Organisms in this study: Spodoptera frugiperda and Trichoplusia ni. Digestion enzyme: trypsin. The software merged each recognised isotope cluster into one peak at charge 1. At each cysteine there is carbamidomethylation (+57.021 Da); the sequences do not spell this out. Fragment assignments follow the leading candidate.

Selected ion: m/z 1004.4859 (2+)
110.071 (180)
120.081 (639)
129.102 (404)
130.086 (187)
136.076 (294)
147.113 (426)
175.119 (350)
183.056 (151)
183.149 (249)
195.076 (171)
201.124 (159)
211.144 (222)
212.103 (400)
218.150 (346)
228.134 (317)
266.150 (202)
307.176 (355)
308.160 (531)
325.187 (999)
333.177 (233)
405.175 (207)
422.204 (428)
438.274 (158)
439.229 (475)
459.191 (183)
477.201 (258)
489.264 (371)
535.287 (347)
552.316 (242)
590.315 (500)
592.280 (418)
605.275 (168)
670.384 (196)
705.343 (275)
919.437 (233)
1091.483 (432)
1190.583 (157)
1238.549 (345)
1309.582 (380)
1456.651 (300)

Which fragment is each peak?
ion	m/z
y1 +K	147.113
y2 +A	218.150
y3 +D	333.177
y5 +GV	489.264
y6 +T	590.315
y7 +D	705.343
y9 +VD	919.437
y11 +GD	1091.483
y12 +F	1238.549
y13 +A	1309.582
y14 +F	1456.651
b2 +NP	212.103
b3 +L	325.187
b4 +N	439.229
b5 +L	552.316
y1-H2O	129.102
y1-NH3	130.086
y2-NH3	201.124
b2-NH3	195.076
b3-H2O	307.176
b3-NH3	308.160
b4-NH3	422.204
b5-NH3	535.287
internal-PL-CO	183.149
internal-PL	211.144
internal-LN	228.134
internal-PLNL	438.274
Imm-F	120.081

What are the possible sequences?
- NPLNLFAFGDVDDTGVDAK 99%

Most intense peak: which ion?
m/z 325.187, ion b3, the first 3 residues (NPL), charge 1+.

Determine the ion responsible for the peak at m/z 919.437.
Peak at m/z 919.437, assigned y9: the last 9 residues (VDDTGVDAK), charge 1+.

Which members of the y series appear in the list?
y1, y2, y3, y5, y6, y7, y9, y11, y12, y13 and y14.

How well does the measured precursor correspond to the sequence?
The theoretical value, m/z 1004.4865, yields a relative error of -0.6 ppm.